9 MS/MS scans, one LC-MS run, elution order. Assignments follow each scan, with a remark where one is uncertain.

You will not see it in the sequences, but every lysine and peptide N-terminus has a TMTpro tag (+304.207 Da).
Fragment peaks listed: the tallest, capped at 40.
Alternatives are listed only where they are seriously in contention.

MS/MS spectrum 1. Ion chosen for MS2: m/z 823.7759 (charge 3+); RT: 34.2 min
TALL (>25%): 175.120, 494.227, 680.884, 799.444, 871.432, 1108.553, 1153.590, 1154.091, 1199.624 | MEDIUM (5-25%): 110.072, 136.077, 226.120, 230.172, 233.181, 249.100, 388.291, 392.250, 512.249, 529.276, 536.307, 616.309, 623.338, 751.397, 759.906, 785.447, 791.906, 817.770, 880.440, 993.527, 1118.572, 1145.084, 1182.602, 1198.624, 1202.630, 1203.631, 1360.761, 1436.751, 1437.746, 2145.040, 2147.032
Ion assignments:
175.120 y1+
529.276 y4+
616.309 y5+
871.432 y8+
1360.761 y10+
680.884 y10++
392.250 b1+
536.307 b3+
623.338 b4+
751.397 b5+
880.440 b6+
993.527 b7+
1108.553 b8+
799.444 b10++
512.249 y4-NH3+
817.770 precursor-NH3+++
226.120 int. PQ
Assignment: SGSSQELDGKPSASPQER picked at isotope +1
Estimated probability: 0.99
Close rivals: nothing close
Residues whose order the peaks leave open: G2-S3, G9-K10, P11-A13, P15-E17

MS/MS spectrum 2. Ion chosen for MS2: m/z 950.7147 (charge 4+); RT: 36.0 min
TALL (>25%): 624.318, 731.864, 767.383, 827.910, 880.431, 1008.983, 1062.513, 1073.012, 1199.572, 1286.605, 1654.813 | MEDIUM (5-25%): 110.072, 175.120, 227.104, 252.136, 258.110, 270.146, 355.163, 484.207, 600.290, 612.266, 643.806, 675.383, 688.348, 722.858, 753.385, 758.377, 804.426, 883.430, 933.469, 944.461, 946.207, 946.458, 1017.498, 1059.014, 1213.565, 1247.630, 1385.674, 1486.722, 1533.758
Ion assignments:
175.120 y1+
675.383 y6+
804.426 y7+
933.469 y8+
1062.513 y9+
1199.572 y10+
600.290 y10++
1286.605 y11+
643.806 y11++
1385.674 y12+
1486.722 y13+
1654.813 y15+
827.910 y15++
1247.630 b8+
624.318 b8++
688.348 b9++
731.864 b10++
1533.758 b11+
767.383 b11++
880.431 b13++
944.461 b14++
1008.983 b15++
1073.012 b16++
883.430 y16-NH3++
722.858 b10-H2O++
758.377 b11-H2O++
946.207 precursor-NH3++++
227.104 int. PE
252.136 int. PAT-H2O
258.110 int. EQ
270.146 int. PAT
355.163 int. PEQ
484.207 int. PEQE
612.266 int. PEQEQ
110.072 immonium H
946.458 precursor-NH3++++ iso1
Assignment: EQRGEEVDQSAPEQEQPATVSHEEEQASTIR picked at isotope +1
Estimated probability: 0.98
Close rivals: nothing close
Residues whose order the peaks leave open: E1-D8, P12-E13, P17-A18, Q26-I30

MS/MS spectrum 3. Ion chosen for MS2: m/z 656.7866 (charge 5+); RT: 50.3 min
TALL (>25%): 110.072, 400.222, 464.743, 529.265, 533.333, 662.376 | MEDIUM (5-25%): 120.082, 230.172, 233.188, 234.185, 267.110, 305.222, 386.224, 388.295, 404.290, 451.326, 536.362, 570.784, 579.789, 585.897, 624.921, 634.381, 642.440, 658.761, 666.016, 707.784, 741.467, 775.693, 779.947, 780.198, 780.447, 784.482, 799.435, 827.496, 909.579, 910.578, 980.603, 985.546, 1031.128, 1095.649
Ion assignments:
451.326 y1+
536.362 y4++
585.897 y5++
642.440 y6++
658.761 y9+++
707.784 y10+++
741.467 y11+++
784.482 y12+++
827.496 y13+++
404.290 b1+
533.333 b2+
662.376 b3+
799.435 b4+
400.222 b4++
464.743 b5++
529.265 b6++
579.789 b7++
666.016 b11+++
570.784 b7-H2O++
634.381 a3+
267.110 int. EH
110.072 immonium H
120.082 immonium F
Assignment: VEEHEETFEEKLVSTKK picked at isotope +1
Estimated probability: 0.99
Close rivals: nothing close
Residues whose order the peaks leave open: E9-K11, S14-K16

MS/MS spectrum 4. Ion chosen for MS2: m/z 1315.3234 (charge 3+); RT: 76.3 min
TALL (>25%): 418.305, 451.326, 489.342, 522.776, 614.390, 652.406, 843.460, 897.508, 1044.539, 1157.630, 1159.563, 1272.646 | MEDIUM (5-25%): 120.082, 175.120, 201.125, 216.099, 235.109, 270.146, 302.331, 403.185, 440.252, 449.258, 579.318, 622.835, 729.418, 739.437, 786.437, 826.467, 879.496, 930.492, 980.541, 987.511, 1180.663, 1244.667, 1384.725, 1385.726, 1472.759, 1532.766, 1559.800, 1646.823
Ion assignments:
451.326 y1+
614.390 y2+
729.418 y3+
786.437 y4+
843.460 y5+
930.492 y6+
987.511 y7+
522.776 y8++
1159.563 y9+
1272.646 y10+
1385.726 y11+
1472.759 y12+
1559.800 y13+
1646.823 y14+
418.305 b1+
489.342 b2+
652.406 b3+
739.437 b4+
826.467 b5+
897.508 b6+
1044.539 b7+
1157.630 b8+
1244.667 b9+
879.496 b6-H2O+
980.541 b7-CH4SO+
1180.663 b9-CH4SO+
1384.725 b11-H2O+
201.125 int. LS
216.099 int. SQ
235.109 int. AY
403.185 int. SSLD
120.082 immonium F
Assignment: LAYSSAM[Oxidation]LSSAESSLDFSQSSSLLN[Deamidated]GGSGGDYK picked at isotope +2
Estimated probability: 0.90
Close rivals: nothing close
Residues whose order the peaks leave open: S10-Q19

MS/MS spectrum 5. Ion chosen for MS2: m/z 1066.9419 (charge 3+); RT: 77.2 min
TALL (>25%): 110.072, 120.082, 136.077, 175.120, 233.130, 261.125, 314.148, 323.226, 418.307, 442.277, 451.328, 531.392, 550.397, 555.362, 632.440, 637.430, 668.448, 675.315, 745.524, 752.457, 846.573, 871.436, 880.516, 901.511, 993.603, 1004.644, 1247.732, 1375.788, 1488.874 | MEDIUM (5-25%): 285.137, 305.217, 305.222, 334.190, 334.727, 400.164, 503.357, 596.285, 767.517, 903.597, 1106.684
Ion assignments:
451.328 y1+
550.397 y2+
637.430 y3+
752.457 y4+
880.516 y5+
993.603 y6+
1106.684 y7+
418.307 b1+
531.392 b2+
632.440 b3+
745.524 b4+
846.573 b5+
903.597 b6+
1004.644 b7+
1247.732 b9+
1375.788 b10+
1488.874 b11+
314.148 int. QNA
136.077 immonium Y
305.217 intact tag
Assignment: IITITGTQDQIQNAQYLLQN[Deamidated]SVK
Estimated probability: 0.99
Close rivals: nothing close
Residues whose order the peaks leave open: Q8-D9, Q12-Y16

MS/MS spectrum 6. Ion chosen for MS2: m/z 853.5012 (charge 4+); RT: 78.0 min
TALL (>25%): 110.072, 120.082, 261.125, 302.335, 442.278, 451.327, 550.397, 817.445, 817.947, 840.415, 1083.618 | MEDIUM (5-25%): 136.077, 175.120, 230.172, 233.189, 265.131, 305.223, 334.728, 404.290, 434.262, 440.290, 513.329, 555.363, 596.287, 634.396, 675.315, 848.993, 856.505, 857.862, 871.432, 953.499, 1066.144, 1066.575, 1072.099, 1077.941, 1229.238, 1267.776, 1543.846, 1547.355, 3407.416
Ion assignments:
451.327 y1+
513.329 y6++
1267.776 y8+
634.396 y8++
434.262 b1+
840.415 b4+
953.499 b5+
1066.575 b6+
856.505 b9++
440.290 int. LLNV
136.077 immonium Y
Assignment: EYQDLLNVKMALDIEIAAYRK picked at isotope +2
Estimated probability: 0.85
Close rivals: none of these (prob. 0.15)
Residues whose order the peaks leave open: Y2-D4, N7-K9, M10-D13, I14-E15, I16-R20

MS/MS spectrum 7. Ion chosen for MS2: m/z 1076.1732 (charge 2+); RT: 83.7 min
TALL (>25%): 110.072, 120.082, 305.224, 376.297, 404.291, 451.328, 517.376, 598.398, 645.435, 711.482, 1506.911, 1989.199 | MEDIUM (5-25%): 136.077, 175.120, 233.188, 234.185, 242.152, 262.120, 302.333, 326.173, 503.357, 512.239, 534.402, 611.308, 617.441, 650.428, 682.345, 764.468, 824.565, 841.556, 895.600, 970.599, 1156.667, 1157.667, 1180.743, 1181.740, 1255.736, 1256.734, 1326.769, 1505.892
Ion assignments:
451.328 y1+
598.398 y2+
711.482 y3+
824.565 y4+
895.600 y5+
1180.743 y8+
1505.892 y11+
404.291 b1+
517.376 b2+
645.435 b3+
841.556 b5+
970.599 b6+
1156.667 b8+
1255.736 b9+
1326.769 b10+
376.297 a1+
617.441 a3+
242.152 int. LQ
326.173 int. PVE
512.239 int. PVEGE
611.308 int. PVEGEV
120.082 immonium F
1157.667 b8+ iso1
1181.740 y8+ iso1
1256.734 b9+ iso1
Assignment: VLQPVEGEVAILFK picked at isotope +1
Estimated probability: 0.99
Close rivals: nothing close
Residues whose order the peaks leave open: P4-V5, G7-E8

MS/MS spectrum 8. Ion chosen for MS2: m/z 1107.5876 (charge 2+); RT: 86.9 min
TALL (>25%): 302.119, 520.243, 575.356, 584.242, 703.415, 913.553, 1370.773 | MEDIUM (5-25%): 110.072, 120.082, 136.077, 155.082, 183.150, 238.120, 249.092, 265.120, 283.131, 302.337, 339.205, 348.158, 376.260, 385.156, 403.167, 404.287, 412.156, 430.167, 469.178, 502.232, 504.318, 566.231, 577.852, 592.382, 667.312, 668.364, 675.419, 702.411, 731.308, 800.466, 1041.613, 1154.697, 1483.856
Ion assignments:
283.131 y2+
430.167 y3+
584.242 y5+
731.308 y6+
376.260 b1+
504.318 b2+
575.356 b3+
703.415 b4+
800.466 b5+
913.553 b6+
1041.613 b7+
1154.697 b8+
1370.773 b10+
1483.856 b11+
265.120 y2-H2O+
412.156 y3-H2O+
469.178 y4-H2O+
520.243 y5-CH4SO+
566.231 y5-H2O+
667.312 y6-CH4SO+
675.419 a4+
155.082 int. PG
249.092 int. M[Oxidation]T
302.119 int. PGM[Oxidation]
339.205 int. QPI
403.167 int. PGM[Oxidation]T
668.364 int. PIQLTD
120.082 immonium F
136.077 immonium Y
Assignment: AQAQPIQLTDLFPGM[Oxidation]TY
Estimated probability: 0.90
Close rivals: AQAQPIQLTDLFP[Oxidation]GMTY (prob. 0.10)
Specificity: one end was not made by the enzyme; Residues whose order the peaks leave open: T9-D10, P13-G14, T16-Y17

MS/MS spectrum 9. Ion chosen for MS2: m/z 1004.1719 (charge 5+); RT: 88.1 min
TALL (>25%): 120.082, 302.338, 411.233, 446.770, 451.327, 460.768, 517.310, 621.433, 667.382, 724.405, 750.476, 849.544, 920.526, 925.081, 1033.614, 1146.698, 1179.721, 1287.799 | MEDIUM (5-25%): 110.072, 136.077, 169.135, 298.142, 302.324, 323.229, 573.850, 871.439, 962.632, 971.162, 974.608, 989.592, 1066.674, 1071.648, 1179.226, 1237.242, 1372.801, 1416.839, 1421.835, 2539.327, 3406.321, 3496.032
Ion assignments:
451.327 y1+
621.433 y3+
750.476 y4+
849.544 y5+
962.632 y6+
1287.799 y9+
1416.839 y10+
925.081 y11++
974.608 y12++
1066.674 y14++
1179.721 y16++
1237.242 y17++
1372.801 y20++
667.382 b3+
724.405 b4+
920.526 b6+
1033.614 b7+
1146.698 b8+
298.142 int. PEA
120.082 immonium F
Assignment: SFQGPVLIGSAQGGVNIEDVAAEN[Deamidated]PEAIVKEPIDIVEGIK
Estimated probability: 0.60
Close rivals: SFQGPVLIGSAQGGVNIEDVAAENPEAIVKEPIDIVEGIK picked at isotope +1 (prob. 0.25); none of these (prob. 0.15)

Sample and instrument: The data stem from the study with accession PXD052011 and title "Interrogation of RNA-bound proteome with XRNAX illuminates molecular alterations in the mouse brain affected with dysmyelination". Sample origin: Mus musculus. The study used XRNAX RNA-protein interactome capture after UV crosslinking of mouse brain homogenates to profile RNA-bound proteins in dysmyelinated (shiverer) brain compared with wild type, alongside whole brain proteomics. Homogenization by cryo-pulverization or Dounce homogenization was also compared. Samples were TMT-multiplexed, so each run holds several conditions. Trizol phase separation; XRNAX interphase extraction after 254 nm UV crosslinking, silica purification, RNase A; trypsin digestion, on-column TMT labelling, high-pH fractionation; nano-LC PepMap C18, Q Exactive HF-X, HCD, data-dependent acquisition. Conditions of this sample: material: whole brain. The peptides result from digestion with trypsin. The spectra come from Q Exactive HF-X, and fragmentation was by HCD.